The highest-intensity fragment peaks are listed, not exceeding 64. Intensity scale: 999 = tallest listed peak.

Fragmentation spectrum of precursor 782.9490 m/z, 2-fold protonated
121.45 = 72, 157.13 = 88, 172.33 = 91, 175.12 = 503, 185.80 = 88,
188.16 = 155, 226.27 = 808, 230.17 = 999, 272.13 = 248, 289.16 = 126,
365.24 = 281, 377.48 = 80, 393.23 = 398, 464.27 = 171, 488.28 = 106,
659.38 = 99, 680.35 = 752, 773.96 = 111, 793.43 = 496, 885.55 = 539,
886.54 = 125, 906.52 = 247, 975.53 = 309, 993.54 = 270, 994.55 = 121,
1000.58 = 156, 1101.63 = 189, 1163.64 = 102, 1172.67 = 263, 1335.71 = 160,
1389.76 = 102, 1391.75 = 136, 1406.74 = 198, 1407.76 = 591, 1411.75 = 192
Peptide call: (+229.16)-YATDLLSVALNR
Est. probability: 99%
PTMs: a TMT 6/10/11-plex tag on the N-terminus; Theoretical neutral mass: 1563.8823 Da; Backbone bonds with an ion: 10 of 11; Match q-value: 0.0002; Protein's organism: Homo sapiens; Neutral mass: 1563.883 Da; Residues whose order the peaks leave open: V8-A9
Annotation: 230.17 cleaved tag, 680.35 b4, 885.55 y8, 175.12 y1, 793.43 b5, 393.23 b1, 975.53 b7-H2O, 365.24 a1, 993.54 b7, 1172.67 y11, 272.13 y2-NH3, 906.52 b6, 1101.63 y10, 464.27 b2, 1000.58 y9, 289.16 y2, 773.96 prec-H2O²⁺, 1163.64 b9, 659.38 y6

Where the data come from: Material from Homo sapiens was analysed. The sample: strain: SaOS-2; material: osteosarcoma cells; tmt mix: MST4 overexpression and empty vector control, three replicates each. The peptides result from digestion with trypsin. Tandem mass spectra were obtained on Orbitrap Fusion by means of HCD fragmentation.